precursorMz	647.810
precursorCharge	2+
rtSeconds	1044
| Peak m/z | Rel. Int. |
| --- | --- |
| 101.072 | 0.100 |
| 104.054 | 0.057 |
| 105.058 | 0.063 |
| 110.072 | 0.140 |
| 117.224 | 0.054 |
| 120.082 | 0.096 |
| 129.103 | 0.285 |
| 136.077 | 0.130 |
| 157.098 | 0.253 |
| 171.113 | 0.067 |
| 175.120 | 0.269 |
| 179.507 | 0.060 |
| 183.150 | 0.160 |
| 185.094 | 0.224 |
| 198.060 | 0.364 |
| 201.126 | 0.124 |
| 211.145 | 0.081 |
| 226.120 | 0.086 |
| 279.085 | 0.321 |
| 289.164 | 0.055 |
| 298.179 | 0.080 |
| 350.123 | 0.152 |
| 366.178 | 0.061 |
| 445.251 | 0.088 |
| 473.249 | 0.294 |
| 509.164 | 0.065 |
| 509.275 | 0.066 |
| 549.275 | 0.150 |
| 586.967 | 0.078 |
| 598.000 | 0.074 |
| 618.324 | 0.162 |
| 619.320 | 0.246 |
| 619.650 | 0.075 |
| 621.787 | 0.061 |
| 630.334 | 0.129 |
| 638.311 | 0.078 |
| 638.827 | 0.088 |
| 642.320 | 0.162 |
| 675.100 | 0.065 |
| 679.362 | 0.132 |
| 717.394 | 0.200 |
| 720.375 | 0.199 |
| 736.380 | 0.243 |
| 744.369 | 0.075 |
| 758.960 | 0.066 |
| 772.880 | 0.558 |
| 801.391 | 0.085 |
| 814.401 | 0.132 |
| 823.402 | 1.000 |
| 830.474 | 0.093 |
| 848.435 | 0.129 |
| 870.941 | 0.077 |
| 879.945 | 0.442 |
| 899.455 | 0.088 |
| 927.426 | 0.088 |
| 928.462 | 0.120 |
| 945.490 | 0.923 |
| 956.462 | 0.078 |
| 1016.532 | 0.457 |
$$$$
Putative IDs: {"M(ox)MAPQFQQAAR": "uncertain, 50%", "MM(ox)APQFQQAAR": "uncertain, 45%"}
The fragments leave the site open.
Protein match: Thioredoxin (C3Y92_06075, A0A4P6HI54)
Protein positions: 74-84
Observed mass: 1293.605 Da
Fragment ions for the first candidate: 175.120 y1, 445.251 y4, 720.375 y6, 848.435 y7, 945.490 y8, 473.249 y8++, 1016.532 y9, 279.085 b2, 350.123 b3, 928.462 y8-NH3, 101.072 immonium Q, 104.054 immonium M, 120.082 immonium F

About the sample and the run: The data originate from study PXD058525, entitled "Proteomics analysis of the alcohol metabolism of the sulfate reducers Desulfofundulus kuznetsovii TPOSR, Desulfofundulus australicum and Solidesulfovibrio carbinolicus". Sample conditions: material: cells; genotype: wild type; treatment: electron donor: ethanol; dose: 20 mM; medium: sulfate basal medium with cobalt and vitamin B12; time: mid-exponential phase. Protein cleavage by trypsin. Instrument used: Orbitrap Exploris 480. Fragmentation used: HCD.